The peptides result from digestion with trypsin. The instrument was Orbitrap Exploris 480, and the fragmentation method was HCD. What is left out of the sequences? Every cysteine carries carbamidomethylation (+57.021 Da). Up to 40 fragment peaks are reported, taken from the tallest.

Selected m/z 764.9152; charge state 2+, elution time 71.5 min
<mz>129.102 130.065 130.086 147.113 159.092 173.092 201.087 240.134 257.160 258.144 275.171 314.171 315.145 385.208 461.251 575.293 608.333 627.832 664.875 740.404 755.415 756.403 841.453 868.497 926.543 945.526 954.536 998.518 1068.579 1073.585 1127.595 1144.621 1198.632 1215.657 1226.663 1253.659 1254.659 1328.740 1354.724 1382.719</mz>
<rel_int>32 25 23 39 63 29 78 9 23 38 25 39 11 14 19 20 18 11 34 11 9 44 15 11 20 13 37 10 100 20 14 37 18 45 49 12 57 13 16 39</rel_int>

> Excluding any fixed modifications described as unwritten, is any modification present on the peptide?
No, none to report.

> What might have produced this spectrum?
AEIAAQRTINWQK (prob. 0.99)

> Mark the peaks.
147.11 = y1 +K, 275.17 = y2 +Q, 461.25 = y3 +W, 575.29 = y4 +N, 945.53 = y7 +RTI, 1073.59 = y8 +Q, 1144.62 = y9 +A, 1215.66 = y10 +A, 608.33 = y10²⁺, 1328.74 = y11 +I, 664.88 = y11²⁺, 201.09 = b2 +AE, 314.17 = b3 +I, 385.21 = b4 +A, 740.40 = b7 +AQR, 841.45 = b8 +T, 954.54 = b9 +I, 1068.58 = b10 +N, 1254.66 = b11 +W, 627.83 = b11²⁺, 1382.72 = b12 +Q, 129.10 = y1-H2O, 130.09 = y1-NH3, 257.16 = y2-H2O, 258.14 = y2-NH3, 1127.60 = y9-NH3, 1198.63 = y10-NH3, 173.09 = a2, 926.54 = a9, 1226.66 = a11, 1354.72 = a12, 756.40 = parent-NH3²⁺, 315.15 = internal-WQ, 159.09 = imm(W)

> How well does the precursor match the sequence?
Compared with the calculated m/z (764.9152), the error amounts to 0.0 ppm.

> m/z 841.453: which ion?
Peak m/z 841.453 -> b8: the first 8 residues (AEIAAQRT), charge 1+.

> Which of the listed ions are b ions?
b2, b3, b4, b7, b8, b9, b10, b11 and b12.